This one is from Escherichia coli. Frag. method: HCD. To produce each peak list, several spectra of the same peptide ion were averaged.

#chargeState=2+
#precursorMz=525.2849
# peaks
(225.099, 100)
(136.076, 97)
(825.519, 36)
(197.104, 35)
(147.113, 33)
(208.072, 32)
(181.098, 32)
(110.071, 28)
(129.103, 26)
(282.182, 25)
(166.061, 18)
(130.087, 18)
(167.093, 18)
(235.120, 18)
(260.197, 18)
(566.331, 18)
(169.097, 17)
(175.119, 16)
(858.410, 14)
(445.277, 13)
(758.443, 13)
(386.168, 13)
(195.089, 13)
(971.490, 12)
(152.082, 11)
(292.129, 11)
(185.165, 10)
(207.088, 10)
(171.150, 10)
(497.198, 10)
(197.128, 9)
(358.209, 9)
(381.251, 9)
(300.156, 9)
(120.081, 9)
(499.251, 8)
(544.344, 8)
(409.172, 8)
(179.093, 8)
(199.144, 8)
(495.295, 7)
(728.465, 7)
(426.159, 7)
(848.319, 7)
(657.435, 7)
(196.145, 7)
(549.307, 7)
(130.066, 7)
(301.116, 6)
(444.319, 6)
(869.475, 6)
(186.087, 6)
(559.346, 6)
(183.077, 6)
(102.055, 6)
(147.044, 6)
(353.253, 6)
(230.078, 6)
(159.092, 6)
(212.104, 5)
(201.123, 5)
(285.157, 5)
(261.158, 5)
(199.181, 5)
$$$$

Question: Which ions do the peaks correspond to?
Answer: y1-H2O 129.103, y1-NH3 130.087, imm. Y 136.076, y1 147.113, y2 260.197, b2 292.129, int(DAL) 300.156, int(AQDA) 386.168, y4 444.319, y5 559.346, y7 758.443, y8-NH3 869.475

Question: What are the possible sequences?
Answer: YQAQDALIK, 0.99

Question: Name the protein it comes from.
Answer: Phosphoenolpyruvate carboxylase (ppc, P00864), residues 558 to 566.

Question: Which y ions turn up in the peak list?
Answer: y1, y2, y4, y5 and y7.